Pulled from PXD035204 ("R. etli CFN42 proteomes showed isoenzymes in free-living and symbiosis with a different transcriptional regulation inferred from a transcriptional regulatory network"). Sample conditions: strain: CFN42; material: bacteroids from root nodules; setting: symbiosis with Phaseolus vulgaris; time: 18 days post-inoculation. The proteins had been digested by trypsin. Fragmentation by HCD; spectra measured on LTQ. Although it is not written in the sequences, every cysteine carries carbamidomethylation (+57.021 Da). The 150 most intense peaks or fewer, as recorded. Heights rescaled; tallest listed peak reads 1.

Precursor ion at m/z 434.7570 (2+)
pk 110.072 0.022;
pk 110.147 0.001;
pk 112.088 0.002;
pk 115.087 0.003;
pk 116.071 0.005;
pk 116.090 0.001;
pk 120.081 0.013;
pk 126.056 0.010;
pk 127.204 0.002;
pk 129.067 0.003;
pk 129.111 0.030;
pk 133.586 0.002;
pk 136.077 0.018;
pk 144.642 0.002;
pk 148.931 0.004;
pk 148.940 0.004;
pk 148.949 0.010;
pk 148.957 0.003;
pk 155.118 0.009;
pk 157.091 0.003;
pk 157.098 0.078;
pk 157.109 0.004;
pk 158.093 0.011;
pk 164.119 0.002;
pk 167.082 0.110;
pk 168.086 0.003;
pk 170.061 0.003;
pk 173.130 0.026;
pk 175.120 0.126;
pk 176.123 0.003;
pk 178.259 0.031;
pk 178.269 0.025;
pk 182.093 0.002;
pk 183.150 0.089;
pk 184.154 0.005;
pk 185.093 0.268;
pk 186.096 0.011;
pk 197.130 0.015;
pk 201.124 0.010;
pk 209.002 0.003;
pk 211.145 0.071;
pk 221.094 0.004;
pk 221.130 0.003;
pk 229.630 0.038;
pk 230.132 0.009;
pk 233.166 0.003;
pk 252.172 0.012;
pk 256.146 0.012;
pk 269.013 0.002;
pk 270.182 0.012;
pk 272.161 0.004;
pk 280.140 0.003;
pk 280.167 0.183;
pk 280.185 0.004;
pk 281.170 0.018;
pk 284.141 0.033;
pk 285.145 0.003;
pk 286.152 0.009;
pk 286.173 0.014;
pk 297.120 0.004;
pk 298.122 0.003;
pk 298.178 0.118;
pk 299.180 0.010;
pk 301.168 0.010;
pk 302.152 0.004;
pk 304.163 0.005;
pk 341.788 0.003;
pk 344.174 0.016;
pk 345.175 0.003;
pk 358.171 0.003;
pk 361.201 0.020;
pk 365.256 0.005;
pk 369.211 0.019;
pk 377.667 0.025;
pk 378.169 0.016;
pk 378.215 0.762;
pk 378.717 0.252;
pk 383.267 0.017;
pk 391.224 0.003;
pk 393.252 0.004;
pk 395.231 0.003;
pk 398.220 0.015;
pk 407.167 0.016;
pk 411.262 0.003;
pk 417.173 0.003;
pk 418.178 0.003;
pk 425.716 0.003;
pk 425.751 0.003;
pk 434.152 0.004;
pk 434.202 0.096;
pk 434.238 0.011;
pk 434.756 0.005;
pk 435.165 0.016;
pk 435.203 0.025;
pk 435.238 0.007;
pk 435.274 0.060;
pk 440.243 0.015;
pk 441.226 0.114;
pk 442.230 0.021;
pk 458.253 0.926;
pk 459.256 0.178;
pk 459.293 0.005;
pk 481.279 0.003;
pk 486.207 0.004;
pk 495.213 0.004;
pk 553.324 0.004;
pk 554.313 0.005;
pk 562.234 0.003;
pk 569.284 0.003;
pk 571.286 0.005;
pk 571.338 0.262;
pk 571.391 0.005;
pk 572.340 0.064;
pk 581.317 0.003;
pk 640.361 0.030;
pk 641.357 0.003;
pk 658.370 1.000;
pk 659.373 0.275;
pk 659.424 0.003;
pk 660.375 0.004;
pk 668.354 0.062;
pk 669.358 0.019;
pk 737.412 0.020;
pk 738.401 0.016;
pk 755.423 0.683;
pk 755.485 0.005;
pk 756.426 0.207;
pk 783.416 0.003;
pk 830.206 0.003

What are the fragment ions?
  175.120 y_1 +R
  361.201 y_2 +W
  458.253 y_3 +P
  571.338 y_4 +I
  286.173 y_4^2+
  658.370 y_5 +S
  755.423 y_6 +P
  378.215 y_6^2+
  211.145 b_2 +IP
  298.178 b_3 +S
  411.262 b_4 +I
  157.109 y_1-H2O
  158.093 y_1-NH3
  344.174 y_2-NH3
  440.243 y_3-H2O
  441.226 y_3-NH3
  553.324 y_4-H2O
  554.313 y_4-NH3
  640.361 y_5-H2O
  737.412 y_6-H2O
  738.401 y_6-NH3
  369.211 y_6-H2O^2+
  280.167 b_3-H2O
  393.252 b_4-H2O
  183.150 a_2
  270.182 a_3
  383.267 a_4
  425.751 prec-H2O^2+
  434.756 prec^2+
  157.098 int. PS-CO
  167.082 int. PS-H2O
  173.130 int. SI-CO
  185.093 int. PS
  201.124 int. SI
  256.146 int. PW-CO
  284.141 int. PW
  395.231 int. PSIP
  112.088 R-NH3 immonium
  168.086 int. PS-H2O iso1
  176.123 y_1 iso1
  184.154 a_2 iso1
  186.096 int. PS iso1
  281.170 b_3-H2O iso1
  285.145 int. PW iso1
  299.180 b_3 iso1
  345.175 y_2-NH3 iso1
  378.717 y_6^2+ iso1
  442.230 y_3-NH3 iso1
  459.256 y_3 iso1
  572.340 y_4 iso1
  659.373 y_5 iso1
  660.375 y_5 iso2
  756.426 y_6 iso1

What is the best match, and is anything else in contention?
1. IPSIPWR	0.99

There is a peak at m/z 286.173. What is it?
m/z 286.173 is assigned as y_4^2+, that is, the last 4 residues (IPWR), charge 2+.